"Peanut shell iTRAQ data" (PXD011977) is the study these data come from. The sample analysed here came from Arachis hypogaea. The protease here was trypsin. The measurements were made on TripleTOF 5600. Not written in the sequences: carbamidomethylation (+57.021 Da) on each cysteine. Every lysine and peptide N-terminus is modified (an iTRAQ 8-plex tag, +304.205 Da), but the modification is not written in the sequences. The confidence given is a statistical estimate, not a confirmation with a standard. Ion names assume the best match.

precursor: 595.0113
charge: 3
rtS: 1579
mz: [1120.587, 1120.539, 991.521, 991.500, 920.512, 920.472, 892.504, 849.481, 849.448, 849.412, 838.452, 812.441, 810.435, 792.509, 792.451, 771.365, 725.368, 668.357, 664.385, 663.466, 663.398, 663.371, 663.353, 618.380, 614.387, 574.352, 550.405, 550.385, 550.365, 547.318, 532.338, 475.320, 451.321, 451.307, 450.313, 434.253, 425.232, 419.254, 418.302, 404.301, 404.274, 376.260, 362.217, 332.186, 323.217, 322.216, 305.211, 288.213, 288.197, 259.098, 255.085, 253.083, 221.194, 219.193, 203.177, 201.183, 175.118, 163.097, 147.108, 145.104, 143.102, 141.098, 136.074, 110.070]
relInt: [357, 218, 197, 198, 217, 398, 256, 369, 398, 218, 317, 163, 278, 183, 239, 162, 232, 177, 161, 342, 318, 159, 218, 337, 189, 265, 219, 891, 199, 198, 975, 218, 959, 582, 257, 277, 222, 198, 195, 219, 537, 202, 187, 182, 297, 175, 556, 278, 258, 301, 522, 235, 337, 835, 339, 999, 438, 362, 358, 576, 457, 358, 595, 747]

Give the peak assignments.
532.338	b3
451.321	y1
550.385	y2
305.211	whole tag
404.274	b1
849.448	b6
920.472	b7
663.466	y3
475.320	b2
991.521	b8
792.509	y4
663.371	b4

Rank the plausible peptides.
VAGMEGAAEIVK
Probability: 0.99

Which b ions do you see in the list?
b1, b2, b3, b4, b6, b7 and b8.

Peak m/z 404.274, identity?
m/z 404.274 represents b1, namely the first residue (V), charge 1+.

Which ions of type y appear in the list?
y1, y2, y3 and y4.

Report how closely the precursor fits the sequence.
Taking 595.0130 as the calculated m/z, the error equals -2.8 ppm.